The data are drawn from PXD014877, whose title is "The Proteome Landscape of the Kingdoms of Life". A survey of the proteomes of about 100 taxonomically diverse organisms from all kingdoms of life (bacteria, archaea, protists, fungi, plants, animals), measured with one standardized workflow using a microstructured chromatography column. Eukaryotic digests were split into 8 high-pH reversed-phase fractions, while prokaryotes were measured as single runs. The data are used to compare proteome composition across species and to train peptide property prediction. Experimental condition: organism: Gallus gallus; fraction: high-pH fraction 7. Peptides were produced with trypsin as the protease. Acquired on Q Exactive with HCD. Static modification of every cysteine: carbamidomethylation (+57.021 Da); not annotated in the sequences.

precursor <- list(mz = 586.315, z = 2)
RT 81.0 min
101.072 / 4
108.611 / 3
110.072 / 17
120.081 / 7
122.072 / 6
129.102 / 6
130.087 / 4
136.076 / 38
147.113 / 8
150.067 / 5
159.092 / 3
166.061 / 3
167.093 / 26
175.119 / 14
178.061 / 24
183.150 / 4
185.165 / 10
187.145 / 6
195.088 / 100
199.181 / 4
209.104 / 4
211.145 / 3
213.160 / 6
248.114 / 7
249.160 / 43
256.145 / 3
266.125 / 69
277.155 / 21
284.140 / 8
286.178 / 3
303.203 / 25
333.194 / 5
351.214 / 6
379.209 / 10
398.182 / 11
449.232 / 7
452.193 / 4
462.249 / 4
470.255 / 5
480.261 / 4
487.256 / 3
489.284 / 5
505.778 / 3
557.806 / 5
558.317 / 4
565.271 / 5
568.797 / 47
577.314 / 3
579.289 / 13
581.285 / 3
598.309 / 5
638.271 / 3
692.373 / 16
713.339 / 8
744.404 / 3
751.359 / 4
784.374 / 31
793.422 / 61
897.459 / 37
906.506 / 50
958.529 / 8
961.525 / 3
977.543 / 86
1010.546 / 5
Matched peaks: 175.119 is y1 +R | 579.289 is y4 +FQE | 692.373 is y5 +I | 793.422 is y6 +T | 906.506 is y7 +I | 977.543 is y8 +A | 557.806 is y9++ +H | 195.088 is b2 +GH | 266.125 is b3 +A | 379.209 is b4 +I | 480.261 is b5 +T | 248.114 is b3-H2O | 462.249 is b5-H2O | 167.093 is a2 | 351.214 is a4 | 577.314 is parent-H2O++ | 209.104 is int. HA | 286.178 is int. AIT | 101.072 is imm Q | 110.072 is imm H | 120.081 is imm F
Call: GHAITIFQER
Est. probability: 0.99
Competing matches: none in contention
Modified residues: none | Molecular formula: C52H82N16O15 | Calculated mass: 1170.6146 Da | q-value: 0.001 | Protein: Glyceraldehyde-3-phosphate dehydrogenase (GAPDH, P00356) | Protein's organism: Gallus gallus | Observed mass: 1170.615 Da | Specificity: one end was not made by the enzyme | Residues whose order the peaks leave open: F7-E9